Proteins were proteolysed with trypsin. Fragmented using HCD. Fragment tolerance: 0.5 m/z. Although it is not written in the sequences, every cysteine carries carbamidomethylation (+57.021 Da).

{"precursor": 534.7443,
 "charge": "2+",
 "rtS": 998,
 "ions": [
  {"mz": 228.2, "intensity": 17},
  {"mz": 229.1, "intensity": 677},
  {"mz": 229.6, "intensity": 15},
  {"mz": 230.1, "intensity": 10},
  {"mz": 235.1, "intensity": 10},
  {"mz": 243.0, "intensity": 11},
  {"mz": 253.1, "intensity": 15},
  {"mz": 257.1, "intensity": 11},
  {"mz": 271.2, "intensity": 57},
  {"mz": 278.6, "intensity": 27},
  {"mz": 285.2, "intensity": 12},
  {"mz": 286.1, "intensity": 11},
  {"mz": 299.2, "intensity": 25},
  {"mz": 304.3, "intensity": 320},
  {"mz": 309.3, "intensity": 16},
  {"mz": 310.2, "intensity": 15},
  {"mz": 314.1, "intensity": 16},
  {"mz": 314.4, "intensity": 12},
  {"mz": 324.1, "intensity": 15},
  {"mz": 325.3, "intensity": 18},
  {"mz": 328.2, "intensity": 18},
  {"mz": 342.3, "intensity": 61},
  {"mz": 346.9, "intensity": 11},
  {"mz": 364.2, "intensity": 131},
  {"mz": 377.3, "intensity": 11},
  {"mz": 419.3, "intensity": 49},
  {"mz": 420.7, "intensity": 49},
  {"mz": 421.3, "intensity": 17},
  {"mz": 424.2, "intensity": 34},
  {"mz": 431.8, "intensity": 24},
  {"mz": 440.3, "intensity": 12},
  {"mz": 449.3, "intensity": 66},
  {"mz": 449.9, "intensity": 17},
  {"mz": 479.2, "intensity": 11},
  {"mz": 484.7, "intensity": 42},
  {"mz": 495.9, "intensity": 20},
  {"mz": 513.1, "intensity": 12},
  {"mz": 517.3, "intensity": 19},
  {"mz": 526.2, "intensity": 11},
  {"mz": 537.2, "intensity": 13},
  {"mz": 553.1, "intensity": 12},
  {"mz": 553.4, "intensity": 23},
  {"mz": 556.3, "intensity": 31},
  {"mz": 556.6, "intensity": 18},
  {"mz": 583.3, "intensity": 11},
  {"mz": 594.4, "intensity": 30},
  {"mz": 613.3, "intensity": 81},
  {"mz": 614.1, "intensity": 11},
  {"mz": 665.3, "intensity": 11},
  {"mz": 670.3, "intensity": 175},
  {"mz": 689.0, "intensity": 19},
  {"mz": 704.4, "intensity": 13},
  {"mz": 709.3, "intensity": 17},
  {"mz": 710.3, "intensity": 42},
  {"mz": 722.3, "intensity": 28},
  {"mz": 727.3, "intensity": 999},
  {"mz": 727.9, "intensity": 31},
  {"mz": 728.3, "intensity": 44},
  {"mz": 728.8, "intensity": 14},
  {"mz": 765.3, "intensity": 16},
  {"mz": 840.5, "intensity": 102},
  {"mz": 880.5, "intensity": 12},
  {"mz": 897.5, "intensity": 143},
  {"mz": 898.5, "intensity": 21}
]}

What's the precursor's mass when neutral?
1067.474 Da, which is the difference m/z − 1.00728 multiplied by 2.

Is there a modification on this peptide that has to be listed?
Yes. Mods: carbamylation on the N-terminus.

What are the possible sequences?
(+43.01)-GAGLGGGHDER
Confidence in the match: fairly confident

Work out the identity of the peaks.
304.3 y2
419.3 y3
556.3 y4
613.3 y5
670.3 y6
727.3 y7
364.2 y7(2+)
840.5 y8
420.7 y8(2+)
897.5 y9
449.3 y9(2+)
484.7 y10(2+)
229.1 b3
342.3 b4
710.3 y7-NH3
898.5 y9 M+1

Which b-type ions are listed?
b3 and b4.